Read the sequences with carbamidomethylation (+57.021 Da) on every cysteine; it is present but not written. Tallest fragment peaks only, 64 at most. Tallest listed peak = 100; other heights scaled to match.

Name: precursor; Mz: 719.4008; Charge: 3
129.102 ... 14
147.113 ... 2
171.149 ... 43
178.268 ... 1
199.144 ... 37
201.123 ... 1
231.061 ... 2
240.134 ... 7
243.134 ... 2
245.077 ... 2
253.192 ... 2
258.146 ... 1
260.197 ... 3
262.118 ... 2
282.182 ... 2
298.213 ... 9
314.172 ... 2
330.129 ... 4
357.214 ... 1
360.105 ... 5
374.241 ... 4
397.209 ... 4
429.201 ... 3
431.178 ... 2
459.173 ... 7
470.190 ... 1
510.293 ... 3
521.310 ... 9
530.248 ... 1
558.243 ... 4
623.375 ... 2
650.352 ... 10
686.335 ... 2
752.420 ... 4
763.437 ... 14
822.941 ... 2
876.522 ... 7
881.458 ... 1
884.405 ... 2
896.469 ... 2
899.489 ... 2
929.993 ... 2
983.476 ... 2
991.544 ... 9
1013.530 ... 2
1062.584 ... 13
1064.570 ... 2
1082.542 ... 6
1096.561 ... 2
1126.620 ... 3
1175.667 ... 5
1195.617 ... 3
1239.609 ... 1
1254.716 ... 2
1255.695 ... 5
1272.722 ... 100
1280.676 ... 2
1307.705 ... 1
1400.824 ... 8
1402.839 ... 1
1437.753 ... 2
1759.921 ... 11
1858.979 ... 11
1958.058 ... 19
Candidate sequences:
#1 VVVVDDEKPIADILEFNLK - 99%
Mods: none
Monoisotopic mass: 2155.1776 Da
Error: +1.4 ppm
Cleavages seen: 16 of 18
Neutral mass: 2155.181 Da
Order taken from the database: D6-E7
Ion assignments:
129.102 ... 14 (y1-18)
147.113 ... 2 (y1)
171.149 ... 43 (a2)
178.268 ... 1 (?)
199.144 ... 37 (b2)
201.123 ... 1 (?)
231.061 ... 2 (int. DD)
240.134 ... 7 (int. EK-18)
243.134 ... 2 (int. LE)
245.077 ... 2 (int. DE)
253.192 ... 2 (?)
258.146 ... 1 (int. EK)
260.197 ... 3 (y2)
262.118 ... 2 (int. FN)
282.182 ... 2 (int. PIA)
298.213 ... 9 (b3)
314.172 ... 2 (int. VVD)
330.129 ... 4 (int. VDD)
357.214 ... 1 (y3-17)
360.105 ... 5 (int. DDE)
374.241 ... 4 (y3)
397.209 ... 4 (int. PIAD)
429.201 ... 3 (int. VVDD)
431.178 ... 2 (?)
459.173 ... 7 (int. VDDE)
470.190 ... 1 (?)
510.293 ... 3 (int. PIADI)
521.310 ... 9 (y4)
530.248 ... 1 (?)
558.243 ... 4 (?)
623.375 ... 2 (int. PIADIL)
650.352 ... 10 (y5)
686.335 ... 2 (?)
752.420 ... 4 (?)
763.437 ... 14 (y6)
822.941 ... 2 (y14^2+)
876.522 ... 7 (y7)
881.458 ... 1 (?)
884.405 ... 2 (?)
896.469 ... 2 (?)
899.489 ... 2 (?)
929.993 ... 2 (y16^2+)
983.476 ... 2 (?)
991.544 ... 9 (y8)
1013.530 ... 2 (?)
1062.584 ... 13 (y9)
1064.570 ... 2 (?)
1082.542 ... 6 (?)
1096.561 ... 2 (?)
1126.620 ... 3 (?)
1175.667 ... 5 (y10)
1195.617 ... 3 (?)
1239.609 ... 1 (?)
1254.716 ... 2 (y11-18)
1255.695 ... 5 (y11-17)
1272.722 ... 100 (y11)
1280.676 ... 2 (b12)
1307.705 ... 1 (?)
1400.824 ... 8 (y12)
1402.839 ... 1 (?)
1437.753 ... 2 (?)
1759.921 ... 11 (y15)
1858.979 ... 11 (y16)
1958.058 ... 19 (y17)

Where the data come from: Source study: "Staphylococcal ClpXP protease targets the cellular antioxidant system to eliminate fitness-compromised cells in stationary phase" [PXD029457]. The sample was taken from Staphylococcus aureus. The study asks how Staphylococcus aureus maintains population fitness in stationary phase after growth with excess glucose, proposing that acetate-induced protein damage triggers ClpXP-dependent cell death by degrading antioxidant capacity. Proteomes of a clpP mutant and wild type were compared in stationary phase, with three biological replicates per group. Protein digestion was performed with trypsin. The experiment used Orbitrap Fusion Lumos as its mass spectrometer.